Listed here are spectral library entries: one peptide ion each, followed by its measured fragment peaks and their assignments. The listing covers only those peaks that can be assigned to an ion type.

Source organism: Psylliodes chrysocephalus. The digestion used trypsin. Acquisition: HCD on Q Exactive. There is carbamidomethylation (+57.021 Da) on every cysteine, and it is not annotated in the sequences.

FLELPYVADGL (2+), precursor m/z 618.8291
86.097	100	L/I immonium
120.081	53	F immonium
132.102	34	y1
136.075	23	Y immonium
173.055	11	int. DG
187.071	11	int. AD
189.123	63	y2
233.127	14	int. PY-CO
233.165	45	a2
244.092	13	int. ADG
261.122	38	int. PY
261.158	48	b2
286.138	19	y3-H2O
304.149	14	y3
357.176	18	y4-H2O
360.191	31	int. PYV
375.185	6	y4
390.203	42	b3
431.224	10	int. PYVA
503.283	12	b4
546.256	19	int. PYVAD
600.338	6	b5
763.400	11	b6
Estimated probability: 99%